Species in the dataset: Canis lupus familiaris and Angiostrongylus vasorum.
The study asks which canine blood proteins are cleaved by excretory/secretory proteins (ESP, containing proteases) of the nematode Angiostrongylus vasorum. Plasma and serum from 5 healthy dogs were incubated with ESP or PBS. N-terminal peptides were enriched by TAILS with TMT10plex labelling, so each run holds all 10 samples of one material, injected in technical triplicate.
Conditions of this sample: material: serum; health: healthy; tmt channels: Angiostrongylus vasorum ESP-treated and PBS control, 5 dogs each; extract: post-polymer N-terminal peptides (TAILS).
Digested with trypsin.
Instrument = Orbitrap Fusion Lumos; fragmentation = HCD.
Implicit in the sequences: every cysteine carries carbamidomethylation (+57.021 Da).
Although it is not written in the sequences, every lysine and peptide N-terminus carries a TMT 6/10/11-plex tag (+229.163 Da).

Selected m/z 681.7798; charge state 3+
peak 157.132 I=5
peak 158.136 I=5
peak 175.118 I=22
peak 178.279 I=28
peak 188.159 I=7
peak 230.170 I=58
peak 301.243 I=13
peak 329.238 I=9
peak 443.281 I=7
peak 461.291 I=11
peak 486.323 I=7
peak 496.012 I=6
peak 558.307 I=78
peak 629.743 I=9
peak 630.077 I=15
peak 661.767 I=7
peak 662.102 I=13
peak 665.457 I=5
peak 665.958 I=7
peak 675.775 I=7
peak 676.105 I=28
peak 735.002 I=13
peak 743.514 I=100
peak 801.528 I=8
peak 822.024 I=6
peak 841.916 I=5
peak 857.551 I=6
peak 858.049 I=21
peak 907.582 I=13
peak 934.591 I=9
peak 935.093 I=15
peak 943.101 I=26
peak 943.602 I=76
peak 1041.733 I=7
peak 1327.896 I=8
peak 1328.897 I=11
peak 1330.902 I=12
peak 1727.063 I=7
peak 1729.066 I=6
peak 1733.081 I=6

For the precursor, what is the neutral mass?
Computed: 2042.318 Da. Method: (m/z − 1.00728) × 3.

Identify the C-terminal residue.
R, that is, arginine.

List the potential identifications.
1. VGGN(deam)SKGILKILR (confidence 0.99)

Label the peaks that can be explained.
y1 175.118; intact tag 230.170; a1 301.243; b1 329.238; b3 443.281; b4 558.307; precursor-H2O+++ 675.775; precursor-NH3+++ 676.105; y9-NH3++ 735.002; y9++ 743.514; b10++ 822.024; y12++ 858.049; y7 1041.733

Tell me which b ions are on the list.
b1, b3, b4 and b10.

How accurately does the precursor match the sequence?
That is an error of -0.4 ppm, since the calculated m/z is 681.7801.

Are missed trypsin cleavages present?
The chain stayed uncut after K6 and K10, which makes 2.